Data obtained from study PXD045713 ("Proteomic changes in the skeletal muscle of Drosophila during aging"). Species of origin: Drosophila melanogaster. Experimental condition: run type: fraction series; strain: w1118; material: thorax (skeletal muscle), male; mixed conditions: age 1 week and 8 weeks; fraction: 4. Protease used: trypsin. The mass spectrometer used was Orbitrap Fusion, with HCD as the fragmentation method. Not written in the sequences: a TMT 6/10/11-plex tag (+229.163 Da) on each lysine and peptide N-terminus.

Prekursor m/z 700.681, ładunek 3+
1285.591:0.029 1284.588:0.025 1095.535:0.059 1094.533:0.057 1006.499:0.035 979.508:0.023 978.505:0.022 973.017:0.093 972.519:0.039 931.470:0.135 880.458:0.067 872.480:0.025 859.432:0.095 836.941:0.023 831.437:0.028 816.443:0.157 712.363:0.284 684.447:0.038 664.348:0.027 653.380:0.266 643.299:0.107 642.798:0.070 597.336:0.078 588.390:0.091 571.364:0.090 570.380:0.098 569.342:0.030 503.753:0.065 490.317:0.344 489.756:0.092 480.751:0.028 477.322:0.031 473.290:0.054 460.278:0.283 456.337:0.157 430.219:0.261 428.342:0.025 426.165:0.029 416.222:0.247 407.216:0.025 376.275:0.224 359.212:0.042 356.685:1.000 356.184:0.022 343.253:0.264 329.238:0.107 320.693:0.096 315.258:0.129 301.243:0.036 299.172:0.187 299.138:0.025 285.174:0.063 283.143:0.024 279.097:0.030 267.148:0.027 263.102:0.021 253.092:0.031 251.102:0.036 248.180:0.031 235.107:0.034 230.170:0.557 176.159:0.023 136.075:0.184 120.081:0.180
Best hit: VMHDFFYDYYNK - 99%
Molecular formula: C95[13C]8H140N18[15N]2O25S | Backbone bonds with an ion: 11 of 11 | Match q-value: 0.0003 | Source protein: Cytochrome P450 6a2 (Cyp6a2, P33270) | Order taken from the database: none
Identified fragments:
| m/z | ion |
|---|---|
| 120.08 | imm(F) |
| 136.08 | imm(Y) |
| 230.17 | whole tag |
| 235.11 | DF-CO internal |
| 251.10 | YD-CO internal |
| 253.09 | HD internal |
| 263.10 | DF internal |
| 279.10 | YD internal |
| 299.17 | b(3)^2+ |
| 301.24 | a(1) |
| 329.24 | b(1) |
| 356.69 | b(4)^2+ |
| 376.28 | y(1) |
| 426.17 | FYD internal |
| 430.22 | b(5)^2+ |
| 460.28 | b(2) |
| 473.29 | y(2)-NH3 |
| 490.32 | y(2) |
| 503.75 | b(6)^2+ |
| 569.34 | a(3) |
| 597.34 | b(3) |
| 642.80 | b(8)^2+ |
| 643.30 | b(8)^2+ 13C |
| 653.38 | y(3) |
| 712.36 | b(4) |
| 816.44 | y(4) |
| 831.44 | a(5) |
| 859.43 | b(5) |
| 931.47 | y(5) |
| 978.51 | a(6) |
| 979.51 | a(6) 13C |
| 1006.50 | b(6) |
| 1094.53 | y(6) |
| 1095.54 | y(6) 13C |
| 1284.59 | b(8) |
| 1285.59 | b(8) 13C |